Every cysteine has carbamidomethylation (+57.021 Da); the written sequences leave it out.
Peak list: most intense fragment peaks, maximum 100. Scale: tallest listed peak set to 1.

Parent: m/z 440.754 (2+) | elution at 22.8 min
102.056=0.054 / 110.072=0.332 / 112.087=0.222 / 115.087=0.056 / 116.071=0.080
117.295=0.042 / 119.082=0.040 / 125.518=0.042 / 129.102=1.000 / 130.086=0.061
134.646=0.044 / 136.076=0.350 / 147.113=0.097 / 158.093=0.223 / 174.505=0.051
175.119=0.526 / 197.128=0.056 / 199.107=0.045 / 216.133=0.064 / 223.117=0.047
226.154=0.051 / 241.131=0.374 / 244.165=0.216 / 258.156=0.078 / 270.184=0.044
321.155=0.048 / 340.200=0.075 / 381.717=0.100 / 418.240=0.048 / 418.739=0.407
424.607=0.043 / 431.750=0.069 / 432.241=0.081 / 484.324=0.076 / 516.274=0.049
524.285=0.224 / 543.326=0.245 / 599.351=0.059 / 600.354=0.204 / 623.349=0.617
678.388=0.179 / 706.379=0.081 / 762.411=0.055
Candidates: {"TRVVSYR": "confident"}
PTMs: none; Explained intensity: 48%; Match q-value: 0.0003; Source protein: Major vault protein (MVP, Q14764); Position in protein: 455-461; Taxon: Homo sapiens; Order not shown by the fragments: T1-R2, V4-S5
Annotated peaks: 175.119 y(1) +R; 524.285 y(4) +VSY; 623.349 y(5) +V; 258.156 b(2) +TR; 543.326 b(5) +VVS; 706.379 b(6) +Y; 158.093 y(1)-17; 321.155 y(2)-17; 381.717 y(6)-17(2+); 241.131 b(2)-17; 340.200 b(3)-17; 431.750 p-18(2+); 432.241 p-17(2+); 112.087 imm. R-17; 136.076 imm. Y

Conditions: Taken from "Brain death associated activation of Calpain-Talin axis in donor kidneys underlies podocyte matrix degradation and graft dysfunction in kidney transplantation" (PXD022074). The sample comes from Homo sapiens. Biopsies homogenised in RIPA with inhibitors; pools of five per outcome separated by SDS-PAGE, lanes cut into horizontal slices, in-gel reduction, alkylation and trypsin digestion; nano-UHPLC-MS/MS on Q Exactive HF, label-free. Proteolytic enzyme: trypsin. Instrument = Q Exactive HF.